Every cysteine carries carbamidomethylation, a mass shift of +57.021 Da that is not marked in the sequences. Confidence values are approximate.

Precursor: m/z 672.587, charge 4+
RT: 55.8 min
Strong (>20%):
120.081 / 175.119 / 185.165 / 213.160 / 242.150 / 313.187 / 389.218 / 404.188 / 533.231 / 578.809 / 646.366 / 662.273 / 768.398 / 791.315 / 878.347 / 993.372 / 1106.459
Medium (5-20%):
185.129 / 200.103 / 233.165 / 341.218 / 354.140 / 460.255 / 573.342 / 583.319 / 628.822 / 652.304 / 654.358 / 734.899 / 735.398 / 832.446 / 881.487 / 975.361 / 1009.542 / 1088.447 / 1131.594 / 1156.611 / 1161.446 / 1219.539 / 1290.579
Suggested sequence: LVQGGGAANLQFIQALLDSEEENDR - almost certain
Theoretical neutral mass: 2686.3198 Da; Matched intensity: 83%; Bond coverage: 18 of 24; Protein: DDB1- and CUL4-associated factor 11 (DCAF11, Q8TEB1); Protein positions: 57-81
Matched peaks:
- 120.081: immonium F
- 175.119: y1
- 185.129: AL internal
- 185.165: a2
- 200.103: QA internal
- 213.160: b2
- 242.150: LQ internal
- 313.187: IQA internal
- 341.218: b3
- 389.218: LQF internal
- 404.188: y3
- 460.255: FIQA internal
- 533.231: y4
- 583.319: b7
- 654.358: b8
- 662.273: y5
- 768.398: b9
- 791.315: y6
- 878.347: y7
- 881.487: b10
- 975.361: y8-H2O
- 993.372: y8
- 1009.542: b11
- 1088.447: y9-H2O
- 1106.459: y9
- 1156.611: b12
- 1219.539: y10
- 1290.579: y11

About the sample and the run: Biological source: Homo sapiens. Proteolysis: trypsin. For these spectra the fragmentation method was HCD.